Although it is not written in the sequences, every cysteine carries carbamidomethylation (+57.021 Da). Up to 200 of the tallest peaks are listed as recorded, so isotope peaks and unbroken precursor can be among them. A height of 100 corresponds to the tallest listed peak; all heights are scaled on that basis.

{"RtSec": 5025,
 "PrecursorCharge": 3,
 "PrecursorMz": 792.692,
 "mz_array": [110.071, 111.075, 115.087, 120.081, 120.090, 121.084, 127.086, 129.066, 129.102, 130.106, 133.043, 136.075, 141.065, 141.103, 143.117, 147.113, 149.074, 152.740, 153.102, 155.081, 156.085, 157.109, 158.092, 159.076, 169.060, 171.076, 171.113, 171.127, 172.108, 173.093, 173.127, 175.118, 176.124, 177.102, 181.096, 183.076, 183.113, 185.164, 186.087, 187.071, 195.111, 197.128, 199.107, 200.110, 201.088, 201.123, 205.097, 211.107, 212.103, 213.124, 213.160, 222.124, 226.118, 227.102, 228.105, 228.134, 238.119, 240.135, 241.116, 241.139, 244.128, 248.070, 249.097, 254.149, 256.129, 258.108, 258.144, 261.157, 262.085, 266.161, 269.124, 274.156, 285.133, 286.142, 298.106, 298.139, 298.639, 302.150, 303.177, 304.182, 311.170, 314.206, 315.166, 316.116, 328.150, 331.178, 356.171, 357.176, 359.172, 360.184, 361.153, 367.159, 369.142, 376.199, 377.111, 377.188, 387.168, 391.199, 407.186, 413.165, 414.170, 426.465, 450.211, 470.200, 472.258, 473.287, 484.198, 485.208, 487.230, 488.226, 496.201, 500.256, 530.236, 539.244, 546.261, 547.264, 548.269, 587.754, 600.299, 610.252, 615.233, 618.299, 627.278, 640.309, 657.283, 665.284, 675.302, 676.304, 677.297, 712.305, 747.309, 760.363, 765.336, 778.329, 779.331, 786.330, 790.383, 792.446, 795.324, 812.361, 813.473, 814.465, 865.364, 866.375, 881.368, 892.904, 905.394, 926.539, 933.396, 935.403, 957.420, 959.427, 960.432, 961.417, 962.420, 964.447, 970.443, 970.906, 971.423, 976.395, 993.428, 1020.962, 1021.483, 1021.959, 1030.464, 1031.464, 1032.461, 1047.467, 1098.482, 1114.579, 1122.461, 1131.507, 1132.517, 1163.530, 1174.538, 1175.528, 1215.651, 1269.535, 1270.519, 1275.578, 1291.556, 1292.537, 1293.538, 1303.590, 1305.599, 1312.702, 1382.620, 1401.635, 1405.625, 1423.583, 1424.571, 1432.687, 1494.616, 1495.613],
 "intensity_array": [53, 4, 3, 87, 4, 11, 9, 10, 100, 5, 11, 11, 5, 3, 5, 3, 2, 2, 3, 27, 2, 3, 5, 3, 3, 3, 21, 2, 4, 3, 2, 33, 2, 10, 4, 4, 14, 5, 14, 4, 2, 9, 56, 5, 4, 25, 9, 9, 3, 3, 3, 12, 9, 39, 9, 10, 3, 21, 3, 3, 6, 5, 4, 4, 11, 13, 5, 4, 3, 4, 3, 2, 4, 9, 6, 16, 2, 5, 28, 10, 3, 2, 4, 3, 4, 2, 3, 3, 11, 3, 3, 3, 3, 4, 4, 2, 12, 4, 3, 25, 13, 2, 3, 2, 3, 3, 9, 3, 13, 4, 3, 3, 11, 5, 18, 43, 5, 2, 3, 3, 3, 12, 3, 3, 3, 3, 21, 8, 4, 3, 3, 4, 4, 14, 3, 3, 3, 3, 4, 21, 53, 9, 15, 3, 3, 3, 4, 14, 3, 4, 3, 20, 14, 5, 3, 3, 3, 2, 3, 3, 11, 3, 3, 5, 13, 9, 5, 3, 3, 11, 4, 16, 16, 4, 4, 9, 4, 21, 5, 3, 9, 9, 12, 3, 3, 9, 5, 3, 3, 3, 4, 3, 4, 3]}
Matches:
- INSCEFDKIFEQSCAPGSMR (very strong, 99%)
Calculated monoisotopic mass: 2375.0344 Da
Matched intensity: 22%
From protein: Serotransferrin (TF, A0ABI7XZV6)
Location: 497-516
Neutral mass: 2375.054 Da
Order not shown by the fragments: I1-N2, C4-K8, G17-M19
Interpreted peaks: 120.08 -> imm. F; 547.26 -> y5; 175.12 -> y1; 1269.54 -> y11; 298.14 -> b3-NH3; 865.36 -> y8; 778.33 -> y7; 618.30 -> y6; 121.08 -> imm. F M+1; 133.04 -> imm. C(cam); 993.43 -> y9; 530.24 -> y5-NH3; 228.13 -> b2; 226.12 -> int(APG); 211.11 -> b2-NH3; 1382.62 -> y12; 548.27 -> y5 M+1; 158.09 -> y1-NH3; 377.11 -> int(SCE); 1122.46 -> y10; 391.20 -> int(FDK); 315.17 -> b3; 779.33 -> y7 M+1; 976.40 -> y9-NH3; 450.21 -> y4; 866.38 -> y8 M+1; 157.11 -> y1-H2O; 600.30 -> y6-H2O; 176.12 -> y1 M+1

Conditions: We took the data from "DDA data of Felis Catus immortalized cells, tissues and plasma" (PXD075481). The sample derives from Felis catus. Proteins were cut into peptides with trypsin. Acquisition: HCD on Q Exactive HF.